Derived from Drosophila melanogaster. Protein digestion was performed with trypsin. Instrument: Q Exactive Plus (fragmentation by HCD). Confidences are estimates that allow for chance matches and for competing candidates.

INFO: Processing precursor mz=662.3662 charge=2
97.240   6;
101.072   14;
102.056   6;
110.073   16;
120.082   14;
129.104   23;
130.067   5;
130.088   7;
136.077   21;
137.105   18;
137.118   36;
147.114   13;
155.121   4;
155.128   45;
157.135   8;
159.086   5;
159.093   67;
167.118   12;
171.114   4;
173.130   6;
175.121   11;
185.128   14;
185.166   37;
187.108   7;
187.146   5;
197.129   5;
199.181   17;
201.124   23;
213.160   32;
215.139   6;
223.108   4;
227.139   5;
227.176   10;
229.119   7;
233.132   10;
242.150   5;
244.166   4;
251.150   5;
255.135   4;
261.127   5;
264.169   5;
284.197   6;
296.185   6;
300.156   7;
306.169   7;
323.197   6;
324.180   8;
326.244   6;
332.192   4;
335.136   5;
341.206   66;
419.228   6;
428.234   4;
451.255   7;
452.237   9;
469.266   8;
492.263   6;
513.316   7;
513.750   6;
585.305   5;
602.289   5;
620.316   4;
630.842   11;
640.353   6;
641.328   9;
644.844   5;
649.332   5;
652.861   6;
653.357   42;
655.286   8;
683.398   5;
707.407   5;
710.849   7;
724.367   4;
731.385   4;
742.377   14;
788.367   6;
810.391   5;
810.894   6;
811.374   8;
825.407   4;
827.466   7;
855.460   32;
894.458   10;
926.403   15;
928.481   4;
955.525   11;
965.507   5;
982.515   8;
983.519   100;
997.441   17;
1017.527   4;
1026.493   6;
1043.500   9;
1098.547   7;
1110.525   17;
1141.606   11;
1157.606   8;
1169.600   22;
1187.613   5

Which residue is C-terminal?
It is lysine (K).

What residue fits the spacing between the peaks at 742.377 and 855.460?
The step is 113.083; leucine or isoleucine (L/I) has residue mass 113.084 and matches it.

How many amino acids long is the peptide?
Peptide length = 10 residues.

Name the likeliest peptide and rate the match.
{"R[Label:13C(6)15N(4)]PTFETLQWK[Label:13C(6)15N(2)]": 0.99}

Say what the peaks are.
101.072 immonium Q | 102.056 immonium E | 120.082 immonium F | 137.118 y1-H2O | 155.128 y1 | 159.093 immonium W | 187.146 int. TL-CO | 197.129 int. TL-H2O | 215.139 int. TL | 242.150 int. LQ | 264.169 b2 | 323.197 y2-H2O | 324.180 y2-NH3 | 341.206 y2 | 419.228 b7-H2O++ | 428.234 b7++ | 451.255 y3-H2O | 452.237 y3-NH3 | 469.266 y3 | 492.263 b8++ | 585.305 b9++ | 641.328 b5 | 653.357 precursor-H2O++ | 683.398 y5 | 724.367 b6-H2O | 742.377 b6 | 827.466 a7 | 855.460 b7 | 955.525 a8 | 965.507 b8-H2O | 983.519 b8 | 1141.606 a9 | 1157.606 y9 | 1169.600 b9

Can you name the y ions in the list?
y1, y2, y3, y5 and y9.

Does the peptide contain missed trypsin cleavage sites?
The peptide contains none.

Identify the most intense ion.
m/z 983.519 is assigned as b8, that is, the first 8 residues (RPTFETLQ), charge 1+.

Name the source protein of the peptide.
Tyrosine-protein kinase Src42A (Src42A, Q9V9J3), residues 490 to 499.